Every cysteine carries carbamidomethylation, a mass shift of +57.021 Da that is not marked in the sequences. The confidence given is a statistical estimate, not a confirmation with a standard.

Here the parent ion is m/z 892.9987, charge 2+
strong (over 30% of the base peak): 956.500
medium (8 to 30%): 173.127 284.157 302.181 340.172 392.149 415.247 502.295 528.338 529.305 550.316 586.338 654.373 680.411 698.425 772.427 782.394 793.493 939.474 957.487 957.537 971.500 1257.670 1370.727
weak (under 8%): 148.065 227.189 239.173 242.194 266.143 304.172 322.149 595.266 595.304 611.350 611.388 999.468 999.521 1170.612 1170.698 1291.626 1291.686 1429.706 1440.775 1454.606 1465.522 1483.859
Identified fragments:
m/z 284.157: b3-H2O
m/z 415.247: b4
m/z 528.338: b5
m/z 529.305: y5
m/z 586.338: y6
m/z 939.474: y9-NH3
m/z 956.500: y9
m/z 1170.612: y11
m/z 1257.670: y12
m/z 1370.727: y13
Ranking:
#1 ITSLLSTLPSWGPGSLR	0.90
Mods: none
Formula: C81H133N21O24
Precursor error: -0.2 ppm
Intensity explained: 46%
Order not fixed by the main ion series: I1-L4, T7-L8, P9-W11, P13-R17

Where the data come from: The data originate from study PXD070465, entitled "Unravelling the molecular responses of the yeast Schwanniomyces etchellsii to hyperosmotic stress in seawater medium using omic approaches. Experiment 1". Protease for the digest: trypsin. Source instrument: TripleTOF 6600+.